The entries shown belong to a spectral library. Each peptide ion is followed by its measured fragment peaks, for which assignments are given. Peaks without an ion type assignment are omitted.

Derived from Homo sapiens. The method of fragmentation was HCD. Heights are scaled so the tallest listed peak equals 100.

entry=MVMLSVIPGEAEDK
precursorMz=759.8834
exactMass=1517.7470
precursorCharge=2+
745.338 : 100 (y7)
231.117 : 72 (b2)
203.122 : 54 (a2)
362.158 : 31 (b3)
858.424 : 30 (y8)
1044.523 : 26 (y10)
599.231 : 20 (internal PGEAED)
217.138 : 15 (internal ML-CO)
727.329 : 11 (y7-H2O)
957.496 : 11 (y9)
245.133 : 11 (internal ML)
462.221 : 11 (y4)
484.208 : 10 (internal PGEAE)
314.155 : 10 (internal MLS-H2O)
355.162 : 9 (internal PGEA)
1157.609 : 8 (y11)
648.290 : 7 (y6)
284.124 : 7 (internal PGE)
282.182 : 6 (internal LSV-H2O)
262.141 : 6 (y2)
332.165 : 6 (internal MLS)
431.235 : 5 (internal VMLS)
373.174 : 3 (y7++)
155.082 : 2 (internal PG)
643.331 : 2 (b6-H2O)
344.200 : 2 (internal VML)
475.242 : 2 (b4)
129.103 : 2 (y1-H2O)
447.248 : 2 (a4)
1288.645 : 2 (y12)
544.260 : 2 (b5-H2O)
300.193 : 2 (internal LSV)
591.264 : 2 (y5)
391.183 : 2 (y3)
201.088 : 2 (internal EA)
258.107 : 2 (internal GEA)
661.339 : 2 (b6)
840.407 : 1 (y8-H2O)
How sure: confident

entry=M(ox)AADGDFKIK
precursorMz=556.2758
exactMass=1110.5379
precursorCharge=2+
191.085 : 100 (a2)
129.102 : 79 (y1-H2O)
893.473 : 77 (y8)
219.080 : 65 (b2)
822.436 : 52 (y7)
524.278 : 38 (parent-CH4SO++)
707.408 : 32 (y6)
964.512 : 31 (y9)
535.361 : 28 (y4)
147.113 : 27 (y1)
290.117 : 25 (b3)
260.197 : 21 (y2)
155.081 : 16 (b2-CH4SO)
226.118 : 15 (b3-CH4SO)
276.171 : 14 (internal FK)
130.086 : 11 (y1-NH3)
660.261 : 11 (b7-CH4SO)
120.081 : 10 (F immonium)
388.292 : 9 (y3)
359.118 : 8 (internal ADGD)
405.144 : 8 (b4)
288.083 : 8 (internal DGD)
341.145 : 7 (b4-CH4SO)
435.149 : 5 (internal DGDF)
447.241 : 4 (y8++)
242.188 : 3 (y2-H2O)
How sure: confident

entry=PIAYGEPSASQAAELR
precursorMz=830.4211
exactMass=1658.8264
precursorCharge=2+
1029.530 : 100 (y10)
183.149 : 44 (a2)
282.180 : 38 (b3)
1215.594 : 35 (y12)
211.144 : 33 (b2)
1449.692 : 25 (y14)
1378.662 : 24 (y13)
631.305 : 16 (b6)
417.249 : 11 (y3)
1158.569 : 9 (y11)
515.269 : 8 (y10++)
445.246 : 8 (b4)
288.203 : 8 (y2)
421.171 : 6 (internal AYGE)
603.315 : 6 (a6)
774.408 : 5 (y7)
175.118 : 5 (y1)
292.129 : 5 (internal AYG)
235.107 : 5 (internal AY)
207.113 : 4 (internal AY-CO)
502.265 : 4 (b5)
559.321 : 4 (y5)
136.075 : 2 (Y immonium)
845.442 : 2 (y8)
932.477 : 2 (y9)
613.293 : 2 (b6-H2O)
350.134 : 2 (internal YGE)
284.124 : 2 (internal GEP)
187.071 : 1 (internal GE)
221.091 : 1 (internal YG)
143.081 : 1 (internal AA)
How sure: confident